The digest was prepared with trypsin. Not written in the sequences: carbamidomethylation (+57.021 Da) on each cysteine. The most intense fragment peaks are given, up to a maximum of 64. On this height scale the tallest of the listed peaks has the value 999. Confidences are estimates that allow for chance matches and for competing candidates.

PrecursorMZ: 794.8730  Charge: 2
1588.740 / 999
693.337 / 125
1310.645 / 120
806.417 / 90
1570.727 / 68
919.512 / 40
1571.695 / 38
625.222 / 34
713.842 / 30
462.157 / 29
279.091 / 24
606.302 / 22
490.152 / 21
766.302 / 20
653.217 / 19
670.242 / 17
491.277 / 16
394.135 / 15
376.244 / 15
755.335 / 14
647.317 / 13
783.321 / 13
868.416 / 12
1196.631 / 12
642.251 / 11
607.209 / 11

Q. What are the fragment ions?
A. 491.277 = y4, 606.302 = y5, 693.337 = y6, 806.417 = y7, 919.512 = y8, 1310.645 = y12, 279.091 = b2, 670.242 = b6, 783.321 = b7, 647.317 = y12-NH3++, 490.152 = b5-NH3, 653.217 = b6-NH3, 766.302 = b7-NH3, 1588.740 = precursor

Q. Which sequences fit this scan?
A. YDNGGYIISDDKTK [0.99]

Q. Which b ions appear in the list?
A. b2, b6 and b7.

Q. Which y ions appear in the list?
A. y4, y5, y6, y7, y8 and y12.

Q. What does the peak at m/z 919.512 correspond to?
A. For m/z 919.512, the assignment is y8: the last 8 residues (IISDDKTK), charge 1+.

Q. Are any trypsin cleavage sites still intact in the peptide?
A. The number of missed sites is 1: after K12.